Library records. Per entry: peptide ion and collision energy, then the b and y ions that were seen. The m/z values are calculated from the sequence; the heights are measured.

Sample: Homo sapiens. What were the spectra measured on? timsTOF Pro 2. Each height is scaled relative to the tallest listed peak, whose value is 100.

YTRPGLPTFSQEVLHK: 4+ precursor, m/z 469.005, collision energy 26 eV
284.17 37 y2
344.69 53 b6 2+
377.22 41 y6 2+
393.22 31 b7 2+
397.26 28 y3
494.27 37 y8 2+
496.32 33 y4
518.27 34 b4
544.79 61 y9 2+
560.79 38 b10 2+
575.29 38 b5
593.32 53 y10 2+
625.37 41 y5
688.38 46 b6
753.43 51 y6
840.46 100 y7
886.48 22 b8
987.53 16 y8
1033.55 20 b9
1088.57 19 y9
1120.58 36 b10

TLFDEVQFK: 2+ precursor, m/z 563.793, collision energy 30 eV
215.14 28 b2
294.18 13 y2
362.21 12 b3
422.24 12 y3
477.23 21 b4
521.31 28 y4
606.28 13 b5
650.35 18 y5
705.35 14 b6
765.38 69 y6
833.40 7 b7
912.45 100 y7
1025.53 10 y8

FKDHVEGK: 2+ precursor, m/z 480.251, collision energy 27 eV
204.13 36 y2
333.18 49 y3
391.20 26 b3
432.25 19 y4
528.26 29 b4
569.30 47 y5
627.32 29 b5
684.33 100 y6
756.37 83 b6
812.43 17 y7
813.39 23 b7

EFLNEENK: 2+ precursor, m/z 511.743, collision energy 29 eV
261.16 20 y2
277.12 18 b2
390.20 21 y3
390.20 11 b3
504.25 18 b4
519.24 24 y4
633.28 100 y5
633.29 100 b5
746.37 33 y6
893.44 13 y7

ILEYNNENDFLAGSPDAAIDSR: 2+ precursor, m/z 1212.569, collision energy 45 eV
490.26 70 y4
519.28 61 b4
561.30 75 y5
632.34 87 y6
633.32 97 b5
844.42 34 y8
931.45 53 y9
988.47 87 y10
990.45 75 b8
1059.51 26 y11
1105.48 33 b9
1172.59 54 y12
1252.55 78 b10
1365.63 14 b11
1436.67 100 b12
1548.73 62 y15

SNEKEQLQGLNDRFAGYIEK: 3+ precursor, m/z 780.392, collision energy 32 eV
276.16 43 y2
331.12 49 b3
414.22 50 y7 2+
459.22 38 b4
588.26 67 b5
609.32 33 y5
691.86 69 y12 2+
716.32 39 b6
755.89 100 y13 2+
756.87 53 b13 2+
812.43 21 y14 2+
829.41 10 b7
830.41 51 b14 2+
876.46 67 y15 2+
940.98 78 y16 2+
975.97 65 b17 2+
1005.03 62 y17 2+
1014.49 9 b9
1032.51 67 b18 2+
1069.55 59 y18 2+
1097.03 97 b19 2+

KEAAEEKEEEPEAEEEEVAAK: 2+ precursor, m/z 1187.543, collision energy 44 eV
529.26 100 b5
658.30 87 b6
775.38 87 y7
786.40 89 b7
1044.48 74 b9
1173.53 39 b10
1201.56 16 y11

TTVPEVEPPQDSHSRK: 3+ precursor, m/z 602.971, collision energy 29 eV
302.17 35 b3
307.67 38 y5 2+
477.74 40 y8 2+
526.27 37 y9 2+
527.30 32 y4
528.27 12 b5
590.79 40 y10 2+
614.34 38 y5
640.32 31 y11 2+
704.84 26 y12 2+
729.36 20 y6
753.37 100 y13 2+
756.38 26 b7
802.90 28 y14 2+
853.43 15 b8
857.42 23 y7
954.48 32 y8
1051.53 15 y9
1078.54 12 b10
1180.57 30 y10
1279.64 21 y11
1280.60 22 b12

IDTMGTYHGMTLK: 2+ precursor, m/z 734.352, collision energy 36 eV
330.17 100 b3
361.24 19 y3
492.29 15 y4
549.31 41 y5
686.37 26 y6
782.34 18 b7
849.43 41 y7
919.40 15 b8
950.48 23 y8
976.42 16 b9
1007.50 59 y9
1107.46 22 b10
1138.54 22 y10
1208.51 7 b11
1239.59 32 y11
1321.59 25 b12
1354.61 7 y12

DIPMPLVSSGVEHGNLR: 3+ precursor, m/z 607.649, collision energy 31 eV
459.27 35 y4
528.27 56 y10 2+
577.80 38 y11 2+
596.33 26 y5
634.34 21 y12 2+
682.87 100 y13 2+
725.37 35 y6
748.39 15 y14 2+
796.91 80 y15 2+
853.45 5 b8
853.46 27 y16 2+
881.46 33 y8
968.49 5 y9
997.50 21 b10
1055.52 5 y10
1154.59 22 y11

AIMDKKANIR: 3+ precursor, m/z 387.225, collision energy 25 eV
365.24 75 y6 2+
402.25 34 y3
422.75 25 y7 2+
473.28 29 y4
488.27 100 y8 2+
544.82 30 y9 2+
601.38 78 y5
729.47 41 y6
844.50 51 y7
975.54 19 y8

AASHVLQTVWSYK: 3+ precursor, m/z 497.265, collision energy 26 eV
354.20 70 b7 2+
367.17 28 b4
397.21 92 y3
466.24 55 b5
579.32 42 b6
583.29 100 y4
674.36 43 y11 2+
682.36 64 y5
709.88 69 y12 2+
783.40 51 y6
808.43 25 b8